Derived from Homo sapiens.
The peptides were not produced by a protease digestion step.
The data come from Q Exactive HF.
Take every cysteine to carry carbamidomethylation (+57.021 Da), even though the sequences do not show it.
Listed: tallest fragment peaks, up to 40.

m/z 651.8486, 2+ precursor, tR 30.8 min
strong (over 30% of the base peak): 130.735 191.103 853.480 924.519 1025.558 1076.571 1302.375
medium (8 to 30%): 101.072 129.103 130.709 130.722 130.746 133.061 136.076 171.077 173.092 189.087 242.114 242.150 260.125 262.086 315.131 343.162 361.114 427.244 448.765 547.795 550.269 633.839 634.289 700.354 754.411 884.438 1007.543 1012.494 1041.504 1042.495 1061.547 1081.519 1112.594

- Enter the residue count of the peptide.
  Peptide length = 13 residues.

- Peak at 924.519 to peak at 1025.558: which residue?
  The gap amounts to 101.039; the matching residue is threonine (T) at residue mass 101.048.

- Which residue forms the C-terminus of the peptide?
  Alanine, A.

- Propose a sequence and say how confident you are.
  LQEKSPAVATSTA, probability 0.99

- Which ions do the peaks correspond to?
  101.072 imm(Q)
171.077 int(TS-H2O)
173.092 y2-H2O
189.087 int(TS)
191.103 y2
242.150 b2
260.125 y3-H2O
427.244 b8++
547.795 b11-H2O++
754.411 b7
853.480 b8
924.519 b9
1025.558 b10
1061.547 y11
1112.594 b11

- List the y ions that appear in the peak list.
  y2 and y11.

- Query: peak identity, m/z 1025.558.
  The peak at m/z 1025.558 is assigned to b10, which represents the first 10 residues (LQEKSPAVAT), charge 1+.